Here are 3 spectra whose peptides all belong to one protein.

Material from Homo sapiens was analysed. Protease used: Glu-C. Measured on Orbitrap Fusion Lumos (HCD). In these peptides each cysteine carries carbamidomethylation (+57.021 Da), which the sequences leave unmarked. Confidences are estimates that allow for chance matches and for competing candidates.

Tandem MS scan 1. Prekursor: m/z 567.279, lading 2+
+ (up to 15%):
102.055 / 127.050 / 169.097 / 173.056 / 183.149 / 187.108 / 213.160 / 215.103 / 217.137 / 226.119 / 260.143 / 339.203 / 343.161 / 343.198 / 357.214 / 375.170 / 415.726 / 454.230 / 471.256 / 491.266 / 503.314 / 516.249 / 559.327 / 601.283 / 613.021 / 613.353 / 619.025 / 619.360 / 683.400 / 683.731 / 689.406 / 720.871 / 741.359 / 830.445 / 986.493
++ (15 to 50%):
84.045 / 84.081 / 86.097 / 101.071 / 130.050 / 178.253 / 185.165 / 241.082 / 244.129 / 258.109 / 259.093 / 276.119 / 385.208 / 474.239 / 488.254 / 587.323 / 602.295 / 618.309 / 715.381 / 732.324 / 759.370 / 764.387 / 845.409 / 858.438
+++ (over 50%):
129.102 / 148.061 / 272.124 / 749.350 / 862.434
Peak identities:
mz,ion
148.061,y1
276.119,y2
618.309,y5
749.350,y6
862.434,y7
173.056,b2
272.124,b3
385.208,b4
516.249,b5
759.370,b7
858.438,b8
986.493,b9
130.050,y1-H2O
258.109,y2-H2O
259.093,y2-NH3
601.283,y5-NH3
732.324,y6-NH3
845.409,y7-NH3
741.359,b7-H2O
244.129,a3
357.214,a4
488.254,a5
830.445,a8
185.165,int(VL-CO)
187.108,int(DV-CO)
213.160,int(VL)
215.103,int(DV)
260.143,int(MK)
343.161,int(DVQ)
343.198,int(KDV)
375.170,int(MKD)
471.256,int(KDVQ)
474.239,int(MKDV)
84.045,immonium E-H2O
84.081,immonium K-NH3
86.097,immonium L/I
101.071,immonium Q
102.055,immonium E
Proposed peptide: GDVLMKDVQE
Reliability: 99%

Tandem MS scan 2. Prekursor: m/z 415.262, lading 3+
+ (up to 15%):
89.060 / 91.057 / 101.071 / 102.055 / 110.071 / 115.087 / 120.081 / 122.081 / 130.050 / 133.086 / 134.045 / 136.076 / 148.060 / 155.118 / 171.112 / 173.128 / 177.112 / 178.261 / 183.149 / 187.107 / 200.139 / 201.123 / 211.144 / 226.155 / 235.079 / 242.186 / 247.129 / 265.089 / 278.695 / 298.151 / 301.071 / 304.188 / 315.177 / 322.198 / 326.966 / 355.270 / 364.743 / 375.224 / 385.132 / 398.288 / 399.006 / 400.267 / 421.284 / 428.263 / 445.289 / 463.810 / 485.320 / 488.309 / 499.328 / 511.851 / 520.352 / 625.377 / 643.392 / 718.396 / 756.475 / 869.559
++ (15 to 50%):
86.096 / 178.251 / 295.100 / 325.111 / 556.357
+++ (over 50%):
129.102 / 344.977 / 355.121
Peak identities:
mz,ion
134.045,y1
247.129,y2
375.224,y3
488.309,y4
315.177,b3
428.263,b4
556.357,b5
643.392,b6
322.198,b6 2+
756.475,b7
869.559,b8
499.328,b9 2+
298.151,b3-NH3
625.377,b6-H2O
400.267,a4
86.096,immonium L/I
Proposed peptide: ASRLKSILKLD
Reliability: 99%

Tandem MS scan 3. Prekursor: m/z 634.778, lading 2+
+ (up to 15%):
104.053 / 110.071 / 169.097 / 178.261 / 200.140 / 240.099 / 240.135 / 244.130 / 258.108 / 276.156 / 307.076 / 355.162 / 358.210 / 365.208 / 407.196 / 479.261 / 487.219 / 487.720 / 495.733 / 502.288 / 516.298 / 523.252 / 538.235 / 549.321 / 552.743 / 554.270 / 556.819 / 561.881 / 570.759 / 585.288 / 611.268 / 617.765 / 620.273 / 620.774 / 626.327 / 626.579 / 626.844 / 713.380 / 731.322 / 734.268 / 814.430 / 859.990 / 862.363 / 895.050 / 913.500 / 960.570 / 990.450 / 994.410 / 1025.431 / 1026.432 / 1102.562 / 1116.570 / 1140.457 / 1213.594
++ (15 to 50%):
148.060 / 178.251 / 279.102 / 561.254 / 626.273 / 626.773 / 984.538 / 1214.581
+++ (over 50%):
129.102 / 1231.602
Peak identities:
mz,ion
148.060,y1
279.102,y2
407.196,y3
538.235,y4
1025.431,y8
1140.457,y9
244.130,b2
731.322,b6
862.363,b7
990.450,b8
495.733,b8 2+
561.254,b9 2+
355.162,b3-H2O
487.219,b8-NH3 2+
552.743,b9-NH3 2+
626.273,p-NH3 2+
104.053,immonium M
626.773,p-NH3 2+ isotope
Proposed peptide: KDEKDDMKME
Reliability: 99%

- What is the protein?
  Protein LLP homolog (LLPH, Q9BRT6).

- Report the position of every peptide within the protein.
  ASRLKSILKLD (26-36), GDVLMKDVQE (37-46), KDEKDDMKME (67-76).

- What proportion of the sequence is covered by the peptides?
  24% of the protein: 31 of 129 residues.